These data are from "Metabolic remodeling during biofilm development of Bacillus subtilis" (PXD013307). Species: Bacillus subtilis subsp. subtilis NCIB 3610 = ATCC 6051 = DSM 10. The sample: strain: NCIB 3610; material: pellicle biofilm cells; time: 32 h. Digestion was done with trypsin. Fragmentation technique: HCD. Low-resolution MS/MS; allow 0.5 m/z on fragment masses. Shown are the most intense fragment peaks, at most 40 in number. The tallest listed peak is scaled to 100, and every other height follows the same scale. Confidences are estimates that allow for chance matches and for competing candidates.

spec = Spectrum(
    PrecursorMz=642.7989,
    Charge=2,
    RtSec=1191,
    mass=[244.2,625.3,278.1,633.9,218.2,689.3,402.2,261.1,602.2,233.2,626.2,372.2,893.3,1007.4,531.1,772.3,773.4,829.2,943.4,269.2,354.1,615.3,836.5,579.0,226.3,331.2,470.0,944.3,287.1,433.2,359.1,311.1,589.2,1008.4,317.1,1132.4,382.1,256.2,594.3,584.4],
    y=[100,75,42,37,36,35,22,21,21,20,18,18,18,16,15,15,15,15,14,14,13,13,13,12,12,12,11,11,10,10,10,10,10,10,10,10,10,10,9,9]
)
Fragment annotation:
218.2 y2 +AK
331.2 y3 +I
402.2 y4 +A
531.1 y5 +E
602.2 y6 +A
689.3 y7 +S
836.5 y8 +M[Oxidation]
893.3 y9 +G
1007.4 y10 +N
278.1 b2 +YN
584.4 y6-H2O
261.1 b2-NH3
579.0 b5-NH3
633.9 parent-H2O++
1008.4 y10 M+1
Assignment: YNNGM[Oxidation]SAEAIAK 0.99
Modifications: oxidation on M5
Monoisotopic mass: 1283.5816 Da
Error: +1.3 ppm
Share of listed intensity explained: 41%
Bond coverage: 9 of 11
Source protein: Uncharacterized protein YqzD (yqzD, O32022)
Organism: Bacillus subtilis
Precursor neutral mass: 1283.583 Da
Order taken from the database: Y1-N2, A11-K12